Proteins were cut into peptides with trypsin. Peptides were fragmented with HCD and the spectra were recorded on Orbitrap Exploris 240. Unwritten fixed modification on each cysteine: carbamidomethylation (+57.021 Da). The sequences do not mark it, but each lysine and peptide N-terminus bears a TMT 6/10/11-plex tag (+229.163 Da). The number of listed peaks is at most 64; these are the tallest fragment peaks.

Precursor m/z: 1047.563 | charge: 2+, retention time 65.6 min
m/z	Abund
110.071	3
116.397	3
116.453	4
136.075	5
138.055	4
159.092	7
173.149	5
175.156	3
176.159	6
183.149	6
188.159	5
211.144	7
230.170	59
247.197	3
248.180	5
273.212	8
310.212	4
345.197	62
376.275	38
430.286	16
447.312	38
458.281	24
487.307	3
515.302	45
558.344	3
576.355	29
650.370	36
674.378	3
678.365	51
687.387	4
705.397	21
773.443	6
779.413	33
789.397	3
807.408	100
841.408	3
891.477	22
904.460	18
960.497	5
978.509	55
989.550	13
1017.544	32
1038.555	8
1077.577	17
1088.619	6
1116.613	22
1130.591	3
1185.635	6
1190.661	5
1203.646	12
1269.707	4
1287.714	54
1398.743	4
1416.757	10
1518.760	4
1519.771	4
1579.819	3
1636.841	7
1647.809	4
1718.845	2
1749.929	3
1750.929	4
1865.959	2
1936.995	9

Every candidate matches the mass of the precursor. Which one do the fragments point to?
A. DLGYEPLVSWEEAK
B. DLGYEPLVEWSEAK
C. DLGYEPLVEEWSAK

Choice A, DLGYEPLVSWEEAK. Matched b and y ions stand at 25 for A, 22 for B and 20 for C.

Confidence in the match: confident
Ion assignments:
mz,ion
807.408,b5
345.197,b1
230.170,intact tag
978.509,y6
1287.714,y9
678.365,b4
515.302,b3
447.312,y2
376.275,y1
650.370,a4
779.413,a5
1017.544,b7
576.355,y3
458.281,b2
891.477,y5
1116.613,b8
705.397,y4
904.460,b6
1077.577,y7
430.286,a2
989.550,a7
1203.646,b9
1416.757,y10
1038.555,parent-H2O 2+
211.144,int PL
1636.841,y12
159.092,immonium W
183.149,int PL-CO
1185.635,b9-H2O
1088.619,a8
960.497,y6-H2O
1190.661,y8
136.075,immonium Y
310.212,int PLV
1519.771,b11 M+1
1518.760,b11
687.387,y4-H2O
1750.929,y13 M+1
1398.743,y10-H2O
1269.707,y9-H2O
1647.809,b12
558.344,y3-H2O
1749.929,y13
1579.819,y11
789.397,b5-H2O
487.307,a3
1718.845,b13